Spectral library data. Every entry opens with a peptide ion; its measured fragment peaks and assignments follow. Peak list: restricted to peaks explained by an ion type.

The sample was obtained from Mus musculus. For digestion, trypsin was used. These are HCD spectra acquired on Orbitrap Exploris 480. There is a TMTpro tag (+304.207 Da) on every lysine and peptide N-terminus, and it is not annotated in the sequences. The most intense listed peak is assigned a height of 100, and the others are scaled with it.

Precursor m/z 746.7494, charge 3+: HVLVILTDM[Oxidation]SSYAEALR
1309.657 | 15 <y12-64 iso1>; 1308.655 | 11 <y12-64>; 1260.570 | 7 <y11 iso1>; 1259.568 | 5 <y11>; 1196.572 | 29 <y11-64 iso1>; 1195.569 | 29 <y11-64>
1094.521 | 20 <y10-64>; 1043.492 | 5 <y9>; 979.493 | 23 <y9-64>; 896.455 | 29 <y8>; 878.447 | 4 <y8-18>; 866.587 | 14 <b5>
809.422 | 23 <y7>; 753.502 | 48 <b4>; 725.507 | 5 <a4>; 722.390 | 16 <y6>; 654.432 | 62 <b3>; 559.325 | 16 <y5>
541.347 | 79 <b2>; 513.352 | 7 <a2>; 488.287 | 7 <y4>; 442.277 | 92 <b1>; 433.797 | 9 <b5^2>; 414.282 | 10 <a1>
377.254 | 69 <b4^2>; 359.243 | 15 <y3>; 327.720 | 100 <b3^2>; 305.217 | 15 <tag ion>; 271.177 | 66 <b2^2>; 221.642 | 18 <b1^2>
217.084 | 5 <int. TD>; 213.162 | 7 <int. VL>; 185.166 | 13 <int. VL-28>; 175.120 | 28 <y1>; 158.094 | 5 <y1-17>; 136.077 | 10 <imm Y>
Certainty: confident, 99%